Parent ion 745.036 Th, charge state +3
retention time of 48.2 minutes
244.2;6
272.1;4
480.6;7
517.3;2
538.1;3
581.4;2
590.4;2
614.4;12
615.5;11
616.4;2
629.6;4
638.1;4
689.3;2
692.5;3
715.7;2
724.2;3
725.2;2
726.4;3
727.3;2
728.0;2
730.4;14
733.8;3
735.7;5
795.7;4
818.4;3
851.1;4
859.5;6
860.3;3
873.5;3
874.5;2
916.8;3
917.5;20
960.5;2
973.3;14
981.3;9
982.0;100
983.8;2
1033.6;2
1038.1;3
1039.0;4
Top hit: [+57.0215]-TLEDQVSELKSKEEEQQR, 0.85
Modifications: carbamidomethylation on the N-terminus
Molecular formula: C91H153N27O38
Calculated mass: 2232.0870 Da
Bonds covered: 8 of 17
Precursor neutral mass: 2232.086 Da
Order taken from the database: E3-D4, V6-E8, L9-K10, S11-K12, E14-R18
Annotation:
244.2 → a2
272.1 → b2
638.1 → y10^2
689.3 → y5
692.5 → y17^3
726.4 → b6-17
727.3 → b6-17 isotope
795.7 → y13^2
818.4 → y6
859.5 → y14^2
973.3 → y16-17^2
981.3 → y16^2
1033.6 → y8
1038.1 → y17^2

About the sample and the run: Sampled organism(s): Mus musculus. The digest was prepared with trypsin. Instrument and fragmentation method: LTQ Orbitrap Elite, CID. The fragment scans are low resolution (about ±0.5 m/z).